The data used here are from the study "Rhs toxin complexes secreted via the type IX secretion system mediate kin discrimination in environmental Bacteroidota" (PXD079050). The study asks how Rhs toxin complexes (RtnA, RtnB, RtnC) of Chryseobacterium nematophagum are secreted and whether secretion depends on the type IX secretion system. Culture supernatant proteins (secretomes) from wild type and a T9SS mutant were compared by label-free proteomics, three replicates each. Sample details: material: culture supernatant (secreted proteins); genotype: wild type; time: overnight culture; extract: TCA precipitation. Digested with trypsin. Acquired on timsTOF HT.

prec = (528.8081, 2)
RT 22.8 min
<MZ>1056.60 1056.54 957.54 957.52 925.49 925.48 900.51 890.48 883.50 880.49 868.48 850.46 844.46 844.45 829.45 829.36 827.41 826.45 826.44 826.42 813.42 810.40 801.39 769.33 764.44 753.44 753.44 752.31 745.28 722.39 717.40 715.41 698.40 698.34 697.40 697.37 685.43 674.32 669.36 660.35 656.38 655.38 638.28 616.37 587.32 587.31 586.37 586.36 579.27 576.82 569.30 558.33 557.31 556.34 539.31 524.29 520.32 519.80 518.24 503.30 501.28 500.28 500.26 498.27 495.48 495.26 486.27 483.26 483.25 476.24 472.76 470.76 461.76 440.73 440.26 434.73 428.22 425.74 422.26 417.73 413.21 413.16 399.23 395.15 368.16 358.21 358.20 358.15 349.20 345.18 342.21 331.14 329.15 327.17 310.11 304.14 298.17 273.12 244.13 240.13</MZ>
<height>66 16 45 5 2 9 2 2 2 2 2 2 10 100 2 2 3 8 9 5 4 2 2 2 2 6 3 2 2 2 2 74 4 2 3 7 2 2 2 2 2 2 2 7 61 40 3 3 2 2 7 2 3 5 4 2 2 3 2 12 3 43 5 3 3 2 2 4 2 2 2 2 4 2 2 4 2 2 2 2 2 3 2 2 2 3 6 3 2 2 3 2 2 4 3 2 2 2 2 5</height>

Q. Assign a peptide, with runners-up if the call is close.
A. VLEKSPLDR
ID confidence: very high, 99%
Could also be: n/a

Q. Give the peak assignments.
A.
273.12: y2-NH3
327.17: internal-EKS-H2O
342.21: b3
345.18: internal-EKS
349.20: y6-H2O^2
358.20: y6^2
470.76: y8-NH3^2
483.26: y4-NH3
500.28: y4
519.80: p-H2O^2
539.31: b5-H2O
569.30: y5-H2O
587.32: y5
697.40: y6-H2O
715.41: y6
826.44: y7-H2O
844.45: y7
957.54: y8
1056.60: p

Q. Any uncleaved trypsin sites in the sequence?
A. 1, after K4.

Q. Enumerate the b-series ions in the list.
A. b3.

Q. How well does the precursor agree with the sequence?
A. m/z (calc) = 528.8060; error = +3.9 ppm.

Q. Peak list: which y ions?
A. y4, y5, y6, y7 and y8.